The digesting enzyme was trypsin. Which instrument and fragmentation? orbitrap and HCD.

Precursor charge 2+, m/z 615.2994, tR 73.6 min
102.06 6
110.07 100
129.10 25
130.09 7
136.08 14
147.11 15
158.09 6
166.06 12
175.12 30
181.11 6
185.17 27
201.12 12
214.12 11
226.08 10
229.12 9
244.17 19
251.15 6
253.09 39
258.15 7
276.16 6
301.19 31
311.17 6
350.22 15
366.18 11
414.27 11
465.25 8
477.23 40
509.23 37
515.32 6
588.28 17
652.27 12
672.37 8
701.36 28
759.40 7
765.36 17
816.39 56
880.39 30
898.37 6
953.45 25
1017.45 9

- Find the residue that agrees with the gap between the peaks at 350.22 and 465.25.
  The two peaks differ by 115.03; this matches aspartate (D), residue mass 115.03.

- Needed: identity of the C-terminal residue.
  Arginine (R)

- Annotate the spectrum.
  175.12,y1
652.27,y5
765.36,y6
880.39,y7
1017.45,y8
509.23,y8++
350.22,b3
465.25,b4
158.09,y1-NH3
588.28,y5-CH4SO
701.36,y6-CH4SO
816.39,y7-CH4SO
953.45,y8-CH4SO
477.23,y8-CH4SO++
185.17,a2
366.18,internal-IHD
102.06,imm E
110.07,imm H

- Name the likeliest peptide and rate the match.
  VIHDISEM(ox)NR (firm)

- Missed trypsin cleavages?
  Missed cleavages: none.

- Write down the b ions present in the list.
  b3 and b4.

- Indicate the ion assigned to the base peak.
  The peak at m/z 110.07 belongs to imm H, i.e. the immonium ion of histidine.